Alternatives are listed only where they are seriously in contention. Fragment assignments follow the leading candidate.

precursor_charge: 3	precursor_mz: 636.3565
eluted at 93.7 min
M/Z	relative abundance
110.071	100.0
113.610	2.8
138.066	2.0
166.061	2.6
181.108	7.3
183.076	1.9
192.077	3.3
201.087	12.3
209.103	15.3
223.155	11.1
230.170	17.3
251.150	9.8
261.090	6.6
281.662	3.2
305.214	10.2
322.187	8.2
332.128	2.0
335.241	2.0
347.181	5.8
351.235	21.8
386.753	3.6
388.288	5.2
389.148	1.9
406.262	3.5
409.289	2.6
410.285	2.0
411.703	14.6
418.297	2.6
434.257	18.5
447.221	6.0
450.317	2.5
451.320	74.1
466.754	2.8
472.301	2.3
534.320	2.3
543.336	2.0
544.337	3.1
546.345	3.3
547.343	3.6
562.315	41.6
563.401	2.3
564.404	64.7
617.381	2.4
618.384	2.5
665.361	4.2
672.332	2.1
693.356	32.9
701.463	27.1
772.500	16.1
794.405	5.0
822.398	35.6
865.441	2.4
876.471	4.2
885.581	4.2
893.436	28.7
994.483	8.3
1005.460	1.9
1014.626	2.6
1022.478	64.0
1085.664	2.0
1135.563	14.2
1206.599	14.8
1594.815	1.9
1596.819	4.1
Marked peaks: 451.320 = y1 +K(tmtpro) | 564.404 = y2 +L | 701.463 = y3 +H | 351.235 = y3^2 | 772.500 = y4 +A | 386.753 = y4^2 | 885.581 = y5 +I | 1014.626 = y6 +E | 1085.664 = y7 +A | 543.336 = y7^2 | 434.257 = b1 +(tmtpro)-E | 562.315 = b2 +Q | 693.356 = b3 +M | 822.398 = b4 +E | 893.436 = b5 +A | 1022.478 = b6 +E | 1135.563 = b7 +I | 1206.599 = b8 +A | 672.332 = b9^2 +H | 1005.460 = b6-NH3 | 406.262 = a1 | 534.320 = a2 | 665.361 = a3 | 794.405 = a4 | 865.441 = a5 | 994.483 = a6 | 181.108 = internal AH-CO | 183.076 = internal EA-H2O | 201.087 = internal EA | 209.103 = internal AH | 223.155 = internal HL-CO | 251.150 = internal HL | 261.090 = internal ME | 322.187 = internal IAH | 332.128 = internal MEA | 389.148 = internal QME | 110.071 = H immonium | 305.214 = whole tag
ID: (tmtpro)-EQMEAEIAHLK(tmtpro)
Confidence: 99%
Modified residues: a TMTpro tag on the N-terminus and a TMTpro tag on K11
Backbone bonds with an ion: 10 of 10
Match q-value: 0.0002
Species: Homo sapiens

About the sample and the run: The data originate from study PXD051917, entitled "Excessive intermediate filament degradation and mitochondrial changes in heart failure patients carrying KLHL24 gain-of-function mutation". The specimen is from Homo sapiens. Digestion of the proteins employed trypsin. For these measurements the instrument was Orbitrap Exploris 480 and fragmentation was done by HCD.